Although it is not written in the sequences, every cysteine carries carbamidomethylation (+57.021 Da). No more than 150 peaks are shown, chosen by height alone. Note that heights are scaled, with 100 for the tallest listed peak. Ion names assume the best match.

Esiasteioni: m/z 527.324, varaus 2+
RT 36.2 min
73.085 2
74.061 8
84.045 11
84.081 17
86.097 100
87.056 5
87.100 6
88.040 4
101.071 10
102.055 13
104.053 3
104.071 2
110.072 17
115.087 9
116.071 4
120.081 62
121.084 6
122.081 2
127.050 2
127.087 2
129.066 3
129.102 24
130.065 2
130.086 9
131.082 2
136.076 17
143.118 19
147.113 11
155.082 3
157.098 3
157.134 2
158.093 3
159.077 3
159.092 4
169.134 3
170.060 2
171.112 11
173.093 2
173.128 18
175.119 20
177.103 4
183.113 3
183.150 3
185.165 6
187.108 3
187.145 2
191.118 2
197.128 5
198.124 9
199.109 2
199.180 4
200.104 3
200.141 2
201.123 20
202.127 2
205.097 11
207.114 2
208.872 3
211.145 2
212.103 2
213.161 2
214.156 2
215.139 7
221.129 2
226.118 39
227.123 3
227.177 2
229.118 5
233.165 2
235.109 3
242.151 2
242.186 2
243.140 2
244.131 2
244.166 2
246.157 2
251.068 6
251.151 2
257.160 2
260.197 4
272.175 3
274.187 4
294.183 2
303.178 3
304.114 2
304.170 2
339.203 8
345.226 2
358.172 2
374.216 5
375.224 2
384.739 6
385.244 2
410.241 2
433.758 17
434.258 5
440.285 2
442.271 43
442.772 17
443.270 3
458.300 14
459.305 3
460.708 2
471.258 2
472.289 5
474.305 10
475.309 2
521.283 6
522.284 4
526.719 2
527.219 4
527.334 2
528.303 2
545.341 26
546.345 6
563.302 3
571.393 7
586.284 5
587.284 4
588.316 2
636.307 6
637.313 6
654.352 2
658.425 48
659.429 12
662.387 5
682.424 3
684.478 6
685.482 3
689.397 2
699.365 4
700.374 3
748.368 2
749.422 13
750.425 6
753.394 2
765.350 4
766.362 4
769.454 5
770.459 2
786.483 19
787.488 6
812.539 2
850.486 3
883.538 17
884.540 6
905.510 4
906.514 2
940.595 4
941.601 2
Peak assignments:
* 175.119 = y1+
* 274.187 = y2+
* 474.305 = y4+
* 545.341 = y5+
* 658.425 = y6+
* 786.483 = y7+
* 883.538 = y8+
* 442.271 = y8++
* 171.112 = b2+
* 158.093 = y1-NH3+
* 257.160 = y2-NH3+
* 769.454 = y7-NH3+
* 384.739 = y7-H2O++
* 433.758 = y8-NH3++
* 143.118 = a2+
* 339.203 = int LPQ
* 385.244 = int LASI
* 410.241 = int PQLA
* 84.045 = immonium Q-NH3
* 86.097 = immonium L/I
* 101.071 = immonium Q
* 87.100 = immonium L/I isotope
* 434.258 = y8-NH3++ isotope
* 442.772 = y8++ isotope
* 443.270 = y8++ 2nd isotope
* 475.309 = y4+ isotope
* 546.345 = y5+ isotope
* 659.429 = y6+ isotope
* 770.459 = y7-NH3+ isotope
* 787.488 = y7+ isotope
* 884.540 = y8+ isotope
Peptide call: GLPQLASIVR (confidence 0.99)
Formula: C47H84N14O13
Share of listed intensity explained: 42%
Backbone bonds with an ion: 7 of 9
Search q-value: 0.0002
From protein: Uncharacterized protein (pdam_00011689, A0A3M6URF6)
Protein positions: 2227-2236
Order not shown by the fragments: G1-L2, S7-I8
Looks chimeric with: FGVSGFPTLK/2 at m/z 526.79, with y1+ 147.113, b2+ 205.097, y2+ 260.197, y4+ 458.300, y6+ 662.387, y7+ 749.422, y9+ 905.510

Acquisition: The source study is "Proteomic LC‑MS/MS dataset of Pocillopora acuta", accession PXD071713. This one is from Pocillopora acuta. The digesting enzyme was trypsin. Spectra were recorded on Q Exactive HF using HCD fragmentation.